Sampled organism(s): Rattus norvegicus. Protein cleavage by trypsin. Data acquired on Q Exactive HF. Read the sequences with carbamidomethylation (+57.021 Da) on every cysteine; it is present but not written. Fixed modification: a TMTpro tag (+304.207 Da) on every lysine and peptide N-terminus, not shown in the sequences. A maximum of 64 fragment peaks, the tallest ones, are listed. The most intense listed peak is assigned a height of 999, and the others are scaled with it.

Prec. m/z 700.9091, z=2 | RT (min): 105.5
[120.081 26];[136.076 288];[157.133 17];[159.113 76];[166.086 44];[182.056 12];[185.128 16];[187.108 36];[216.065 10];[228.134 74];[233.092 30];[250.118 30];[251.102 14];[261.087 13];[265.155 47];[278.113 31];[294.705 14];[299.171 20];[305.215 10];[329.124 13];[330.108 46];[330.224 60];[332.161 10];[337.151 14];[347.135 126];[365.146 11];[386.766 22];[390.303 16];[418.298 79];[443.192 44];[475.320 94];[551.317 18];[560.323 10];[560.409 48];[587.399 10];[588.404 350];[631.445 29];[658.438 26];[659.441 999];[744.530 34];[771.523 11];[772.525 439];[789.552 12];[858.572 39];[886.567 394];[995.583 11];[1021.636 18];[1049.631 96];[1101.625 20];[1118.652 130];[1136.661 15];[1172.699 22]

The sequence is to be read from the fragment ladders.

The 2+ precursor at m/z 700.9091 corresponds to a neutral mass of 1399.804 Da.

b fragments, read from the N-terminus, starting with one proton (1.007):
b1 418.298: +417.291 = L/I with the terminal +304.21
b2 475.320: +57.022 = G
b3 588.404: +113.084 = L/I
b4 659.441: +71.037 = A
b5 772.525: +113.084 = L/I
b6 886.567: +114.042 = N
b7 1049.631: +163.064 = Y
b8 1136.661: +87.030 = S
Between the last b ion and the whole peptide (MH+ - H2O): 246.14 = a gap consistent with F + V

Combined: LGLALNYS[gap 246.14]. These steps give only the mass of each gap. Mass does not tell L from I, so L stands for either.

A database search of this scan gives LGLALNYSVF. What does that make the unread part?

The gap of 246.14 is VF, calculated 246.137.
Total: 1399.804 Da calculated, 1399.804 Da from the precursor.

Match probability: 99%
Peaks accounted for: 166.086 is y1; 265.155 is y2; 418.298 is b1; 475.320 is b2; 588.404 is b3; 659.441 is b4; 772.525 is b5; 886.567 is b6; 1049.631 is b7; 1136.661 is b8; 1118.652 is b8-H2O; 390.303 is a1; 560.409 is a3; 631.445 is a4; 744.530 is a5; 858.572 is a6; 1021.636 is a7; 157.133 is int. LA-CO; 159.113 is int. SV-CO; 185.128 is int. LA; 187.108 is int. SV; 228.134 is int. LN; 233.092 is int. YS-H2O; 250.118 is int. NY-CO; 251.102 is int. YS; 278.113 is int. NY; 299.171 is int. ALN; 347.135 is int. NYS-H2O; 365.146 is int. NYS; 120.081 is immonium F; 136.076 is immonium Y; 305.215 is intact tag